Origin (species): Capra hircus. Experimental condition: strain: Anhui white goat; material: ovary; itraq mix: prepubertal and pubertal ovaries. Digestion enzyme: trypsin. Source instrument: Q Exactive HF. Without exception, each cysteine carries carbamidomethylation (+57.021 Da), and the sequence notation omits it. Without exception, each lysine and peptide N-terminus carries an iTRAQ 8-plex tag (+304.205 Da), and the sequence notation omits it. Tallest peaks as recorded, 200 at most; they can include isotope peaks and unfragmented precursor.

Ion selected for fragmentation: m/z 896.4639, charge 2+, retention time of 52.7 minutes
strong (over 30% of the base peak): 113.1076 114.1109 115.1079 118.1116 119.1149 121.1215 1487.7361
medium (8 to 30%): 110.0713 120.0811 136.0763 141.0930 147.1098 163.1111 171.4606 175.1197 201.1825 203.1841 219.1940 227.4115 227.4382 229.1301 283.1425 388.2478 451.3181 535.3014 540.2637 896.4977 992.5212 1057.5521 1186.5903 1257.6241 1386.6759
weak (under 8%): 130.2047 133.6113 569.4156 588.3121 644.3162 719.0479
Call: TEAESGLLFYMAR, firm, 99%
Modifications: only the fixed ones
Molecular formula: C73[13C]7H126N19[15N]O24S
Explained intensity: 67%
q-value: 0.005
Measured neutral mass: 1790.913 Da
Order not fixed by the main ion series: S5-L7, L8-F9, Y10-A12
Fragment annotation: y1 = 175.12, y4 = 540.26, y9 = 1057.55, y10 = 1186.59, y11 = 1257.62, y12 = 1386.68, b2 = 535.30, b7 = 992.52, y2-NH3 = 229.13, imm(Y) = 136.08, tag reporter = 113.11, tag reporter = 114.11, tag reporter = 115.11, tag reporter = 118.11, tag reporter = 119.11, tag reporter = 121.12